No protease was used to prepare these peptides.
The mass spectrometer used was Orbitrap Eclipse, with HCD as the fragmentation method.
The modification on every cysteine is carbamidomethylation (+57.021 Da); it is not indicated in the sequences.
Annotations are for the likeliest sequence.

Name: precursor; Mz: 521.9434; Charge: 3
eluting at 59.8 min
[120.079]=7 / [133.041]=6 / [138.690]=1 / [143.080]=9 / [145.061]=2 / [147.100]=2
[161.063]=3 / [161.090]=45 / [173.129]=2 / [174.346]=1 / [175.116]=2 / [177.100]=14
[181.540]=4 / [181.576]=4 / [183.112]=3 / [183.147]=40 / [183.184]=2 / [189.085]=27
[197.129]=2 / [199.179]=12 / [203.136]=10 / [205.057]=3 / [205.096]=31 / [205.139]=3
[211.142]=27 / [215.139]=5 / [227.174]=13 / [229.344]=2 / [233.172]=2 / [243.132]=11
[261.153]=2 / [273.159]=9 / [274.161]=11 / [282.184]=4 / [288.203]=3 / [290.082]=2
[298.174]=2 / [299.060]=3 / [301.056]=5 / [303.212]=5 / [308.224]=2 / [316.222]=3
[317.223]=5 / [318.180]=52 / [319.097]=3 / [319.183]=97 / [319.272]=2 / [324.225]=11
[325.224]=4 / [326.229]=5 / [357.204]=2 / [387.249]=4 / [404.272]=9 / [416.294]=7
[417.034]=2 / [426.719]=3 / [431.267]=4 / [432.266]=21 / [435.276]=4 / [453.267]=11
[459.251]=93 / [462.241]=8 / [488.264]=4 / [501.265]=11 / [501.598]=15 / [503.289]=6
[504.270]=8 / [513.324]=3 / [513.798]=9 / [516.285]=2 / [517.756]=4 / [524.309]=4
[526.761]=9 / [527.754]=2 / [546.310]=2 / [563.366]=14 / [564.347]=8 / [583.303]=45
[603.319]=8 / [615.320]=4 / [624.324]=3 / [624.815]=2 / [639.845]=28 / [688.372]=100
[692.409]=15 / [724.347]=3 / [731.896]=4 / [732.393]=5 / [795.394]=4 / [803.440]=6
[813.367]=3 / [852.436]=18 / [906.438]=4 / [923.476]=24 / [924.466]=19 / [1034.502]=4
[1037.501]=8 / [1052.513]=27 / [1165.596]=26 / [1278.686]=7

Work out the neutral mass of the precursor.
The calculation (m/z − 1.00728) × 3 returns 1562.808 Da.

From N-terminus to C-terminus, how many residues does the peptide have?
The peptide has 13 residues.

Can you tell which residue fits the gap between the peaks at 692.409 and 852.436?
The residue mass of cysteine (C) with carbamidomethylation is 160.031, which matches the gap of 160.027.

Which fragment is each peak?
688.372 is y11++, 459.251 is y11+++, 583.303 is y9++, 161.090 is a2, 639.845 is y10++, 1052.513 is y8, 189.085 is b2, 1165.596 is y9, 923.476 is y7, 852.436 is y6, 692.409 is y5, 563.366 is y4, 324.225 is int. PLL, 453.267 is int. PLLE, 526.761 is y8++, 462.241 is y7++, 1278.686 is y10, 416.294 is y3, 120.079 is F immonium, 133.041 is C(cam) immonium, 303.212 is y2, 732.393 is y12++ isotope, 524.309 is int. PLLEA, 731.896 is y12++, 1034.502 is y8-H2O, 517.756 is y8-H2O++, 488.264 is y12+++, 282.184 is y4++, 906.438 is y7-NH3, 426.719 is y6++, 298.174 is int. SPL

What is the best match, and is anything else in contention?
  TSPLLEACEFLRK (confident)